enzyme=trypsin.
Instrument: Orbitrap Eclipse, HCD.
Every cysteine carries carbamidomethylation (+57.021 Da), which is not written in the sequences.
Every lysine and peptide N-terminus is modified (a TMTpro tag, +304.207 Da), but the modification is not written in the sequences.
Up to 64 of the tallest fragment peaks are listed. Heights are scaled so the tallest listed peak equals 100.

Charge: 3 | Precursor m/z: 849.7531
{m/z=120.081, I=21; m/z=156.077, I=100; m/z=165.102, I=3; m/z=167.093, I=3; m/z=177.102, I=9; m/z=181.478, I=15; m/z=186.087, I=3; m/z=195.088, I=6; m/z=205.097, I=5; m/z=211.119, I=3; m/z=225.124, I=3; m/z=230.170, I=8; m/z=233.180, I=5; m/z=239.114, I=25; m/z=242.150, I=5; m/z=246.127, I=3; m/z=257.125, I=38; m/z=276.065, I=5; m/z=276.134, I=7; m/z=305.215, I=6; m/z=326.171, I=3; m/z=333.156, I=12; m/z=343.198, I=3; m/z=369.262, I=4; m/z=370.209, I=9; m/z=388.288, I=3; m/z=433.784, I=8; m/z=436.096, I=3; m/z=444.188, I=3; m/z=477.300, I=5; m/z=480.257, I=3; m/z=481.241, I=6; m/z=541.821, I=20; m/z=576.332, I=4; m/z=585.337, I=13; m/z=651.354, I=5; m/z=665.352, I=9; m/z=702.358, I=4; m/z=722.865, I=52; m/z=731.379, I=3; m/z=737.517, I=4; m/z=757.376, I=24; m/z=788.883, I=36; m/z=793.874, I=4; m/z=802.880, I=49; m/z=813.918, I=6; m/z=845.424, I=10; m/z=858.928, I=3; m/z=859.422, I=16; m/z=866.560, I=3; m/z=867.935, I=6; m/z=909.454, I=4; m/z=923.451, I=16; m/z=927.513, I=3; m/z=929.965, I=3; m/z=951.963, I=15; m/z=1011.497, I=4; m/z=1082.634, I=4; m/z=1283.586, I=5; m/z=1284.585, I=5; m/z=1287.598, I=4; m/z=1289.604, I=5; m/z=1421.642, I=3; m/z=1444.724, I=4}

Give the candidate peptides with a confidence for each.
KESESCDCLQGFQLTH
ID confidence: 99%
Runners-up: none

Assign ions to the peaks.
120.081 imm(F), 156.077 y1, 177.102 int. GF-28, 186.087 int. QG, 205.097 int. GF, 239.114 y2-18, 242.150 int. LQ, 257.125 y2, 276.065 int. CD, 276.134 int. FQ, 305.215 cleaved tag, 333.156 int. QGF, 343.198 int. QLT, 369.262 b1^2, 370.209 y3, 433.784 b2^2, 436.096 int. CDC, 477.300 b3^2, 480.257 y4-18, 481.241 y4-17, 541.821 b4^2, 576.332 b5-18^2, 585.337 b5^2, 665.352 b6^2, 702.358 y6, 722.865 b7^2, 737.517 b1, 793.874 b8-18^2, 802.880 b8^2, 859.422 b9^2, 866.560 b2, 923.451 b10^2, 951.963 b11^2, 1082.634 b4, 1444.724 b7

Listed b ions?
b1, b2, b3, b4, b5, b6, b7, b8, b9, b10 and b11.

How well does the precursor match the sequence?
From the calculated m/z, 849.7536, an error of -0.6 ppm follows.